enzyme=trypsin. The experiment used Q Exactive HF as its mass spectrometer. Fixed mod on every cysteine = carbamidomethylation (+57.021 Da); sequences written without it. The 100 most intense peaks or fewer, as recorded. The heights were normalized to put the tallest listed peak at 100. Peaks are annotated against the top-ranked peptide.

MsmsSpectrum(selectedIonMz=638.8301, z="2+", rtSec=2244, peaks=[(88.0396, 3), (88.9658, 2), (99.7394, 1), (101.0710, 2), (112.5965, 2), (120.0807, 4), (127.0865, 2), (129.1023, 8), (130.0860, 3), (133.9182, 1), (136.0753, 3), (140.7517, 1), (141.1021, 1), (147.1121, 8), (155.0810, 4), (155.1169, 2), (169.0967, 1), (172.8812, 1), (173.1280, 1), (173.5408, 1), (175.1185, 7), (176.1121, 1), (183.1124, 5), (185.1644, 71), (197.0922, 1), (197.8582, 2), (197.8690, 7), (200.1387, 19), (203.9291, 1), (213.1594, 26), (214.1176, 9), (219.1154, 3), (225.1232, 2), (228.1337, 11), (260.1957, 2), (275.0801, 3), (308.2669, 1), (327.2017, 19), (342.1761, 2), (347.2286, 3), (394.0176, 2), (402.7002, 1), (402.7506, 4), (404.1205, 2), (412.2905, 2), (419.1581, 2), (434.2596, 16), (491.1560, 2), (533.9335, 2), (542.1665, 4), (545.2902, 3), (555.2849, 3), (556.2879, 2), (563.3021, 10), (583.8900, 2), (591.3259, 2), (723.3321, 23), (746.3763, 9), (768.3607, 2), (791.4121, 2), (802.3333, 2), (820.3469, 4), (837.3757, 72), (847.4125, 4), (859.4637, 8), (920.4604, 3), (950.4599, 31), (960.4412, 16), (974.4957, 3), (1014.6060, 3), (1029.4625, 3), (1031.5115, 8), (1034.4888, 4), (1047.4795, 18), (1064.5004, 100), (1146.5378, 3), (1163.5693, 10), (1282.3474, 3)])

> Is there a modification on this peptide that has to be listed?
No, none.

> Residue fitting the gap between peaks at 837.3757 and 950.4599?
gap=113.0842; residue=leucine or isoleucine (L/I); residue mass=113.0841

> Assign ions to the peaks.
1064.5004 = y9+, 837.3757 = y7+, 185.1644 = a2+, 950.4599 = y8+, 213.1594 = b2+, 723.3321 = y6+, 200.1387 = internal-NI-CO, 327.2017 = b3+, 1047.4795 = y9-NH3+, 434.2596 = y4+, 228.1337 = internal-NI, 1163.5693 = y10+, 563.3021 = y5+, 214.1176 = internal-VN, 129.1023 = y1-H2O+, 147.1121 = y1+, 820.3469 = y7-NH3+, 275.0801 = internal-NC, 1146.5378 = y10-NH3+, 130.0860 = y1-NH3+, 545.2902 = y5-H2O+, 347.2286 = y3+, 404.1205 = internal-NCE, 342.1761 = internal-NIN, 491.1560 = internal-NCES, 260.1957 = y2+

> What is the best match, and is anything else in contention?
- IVNINCESSLK: confident

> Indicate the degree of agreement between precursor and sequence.
The error is -2.8 ppm, given a calculated m/z of 638.8319.

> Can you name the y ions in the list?
y1, y2, y3, y4, y5, y6, y7, y8, y9 and y10.